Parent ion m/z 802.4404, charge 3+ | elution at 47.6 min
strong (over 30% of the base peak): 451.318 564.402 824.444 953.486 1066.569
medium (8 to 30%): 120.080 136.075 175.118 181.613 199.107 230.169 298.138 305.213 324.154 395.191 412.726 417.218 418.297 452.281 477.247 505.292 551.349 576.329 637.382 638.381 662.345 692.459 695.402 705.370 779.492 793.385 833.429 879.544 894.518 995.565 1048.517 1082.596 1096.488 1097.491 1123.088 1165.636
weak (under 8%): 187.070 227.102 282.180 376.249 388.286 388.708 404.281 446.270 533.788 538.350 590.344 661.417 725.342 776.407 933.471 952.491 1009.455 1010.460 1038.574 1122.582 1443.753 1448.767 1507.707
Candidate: [+304.2071]-FVSGEEIVSASTDSQLK[+304.2071]
Est. probability: 99%
PTMs: a TMTpro tag on the N-terminus and a TMTpro tag on K17; Formula: C93[13C]14H175N21[15N]4O36; Monoisotopic mass: 2404.2983 Da; Precursor error: +0.5 ppm; Explained intensity: 51%; Cleavages seen: 15 of 16; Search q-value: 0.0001; Protein match: E3 ubiquitin-protein ligase COP1 (COP1, Q8NHY2); Protein positions: 607-623; Organism: Homo sapiens; Neutral mass: 2404.299 Da; Order not shown by the fragments: S9-A10
Fragment annotation: 120.08 [immonium F], 187.07 [GE internal], 305.21 [cleaved tag], 451.32 [y1], 452.28 [b1], 551.35 [b2], 564.40 [y2], 638.38 [b3], 692.46 [y3], 695.40 [b4], 779.49 [y4], 824.44 [b5], 894.52 [y5], 953.49 [b6], 995.57 [y6], 1038.57 [a7], 1066.57 [b7], 1082.60 [y7], 1165.64 [b8]

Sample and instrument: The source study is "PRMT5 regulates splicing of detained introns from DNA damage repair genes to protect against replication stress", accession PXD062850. Organism of origin: Homo sapiens. Sample details: material: Merkel cell carcinoma cells. Digestion protease: trypsin. Measured on Orbitrap Eclipse (HCD).